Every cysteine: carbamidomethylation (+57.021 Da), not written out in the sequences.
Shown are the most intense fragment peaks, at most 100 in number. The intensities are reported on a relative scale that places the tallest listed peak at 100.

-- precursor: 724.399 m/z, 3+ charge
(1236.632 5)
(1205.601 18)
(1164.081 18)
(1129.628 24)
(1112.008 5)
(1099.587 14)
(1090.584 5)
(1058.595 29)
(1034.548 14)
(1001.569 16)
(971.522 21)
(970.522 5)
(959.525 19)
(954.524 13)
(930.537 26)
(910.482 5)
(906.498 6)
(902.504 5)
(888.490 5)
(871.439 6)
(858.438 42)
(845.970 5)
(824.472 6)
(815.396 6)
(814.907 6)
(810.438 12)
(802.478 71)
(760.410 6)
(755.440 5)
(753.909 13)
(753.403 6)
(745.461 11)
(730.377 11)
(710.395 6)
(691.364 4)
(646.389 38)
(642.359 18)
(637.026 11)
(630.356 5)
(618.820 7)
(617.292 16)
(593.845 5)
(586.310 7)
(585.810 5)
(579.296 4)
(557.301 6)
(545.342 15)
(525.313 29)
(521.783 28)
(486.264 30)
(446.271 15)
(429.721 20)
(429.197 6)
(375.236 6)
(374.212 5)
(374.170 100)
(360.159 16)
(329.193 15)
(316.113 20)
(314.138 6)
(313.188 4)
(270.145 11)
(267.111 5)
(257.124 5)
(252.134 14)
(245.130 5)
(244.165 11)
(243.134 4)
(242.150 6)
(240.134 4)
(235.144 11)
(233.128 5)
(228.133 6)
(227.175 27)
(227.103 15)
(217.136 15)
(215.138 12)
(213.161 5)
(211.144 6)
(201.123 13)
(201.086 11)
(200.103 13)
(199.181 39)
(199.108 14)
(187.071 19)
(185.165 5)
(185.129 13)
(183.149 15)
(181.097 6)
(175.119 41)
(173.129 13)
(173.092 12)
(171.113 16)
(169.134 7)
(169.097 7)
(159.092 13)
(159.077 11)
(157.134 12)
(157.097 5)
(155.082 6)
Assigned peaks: 374.170 = PEF internal; 802.478 = y8; 858.438 = b8; 175.119 = y1; 646.389 = y6; 1058.595 = y11; 930.537 = y9; 1129.628 = y12; 971.522 = b9; 171.113 = a2; 617.292 = b6; 1001.569 = y10; 446.271 = y4; 545.342 = y5; 199.108 = b2; 200.103 = AAG internal; 730.377 = b7; 745.461 = y7; 375.236 = y3; 181.097 = b2-H2O; 257.124 = GAQ internal; 313.188 = ALQ internal
Rank 1: TPEFAALQLAAGAQGVTVATVR
Reliability: secure
Explained intensity: 40% | Bonds covered: 16 of 21 | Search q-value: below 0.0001 | Taxon: Myxococcus xanthus | Observed mass: 2170.175 Da

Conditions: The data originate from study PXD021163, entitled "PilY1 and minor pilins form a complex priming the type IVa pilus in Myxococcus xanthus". Sample from Myxococcus xanthus DK 1622. Conditions of this sample: strain: DK1622 derivative. Proteins were subjected to digestion with trypsin. MS instrument: Q Exactive.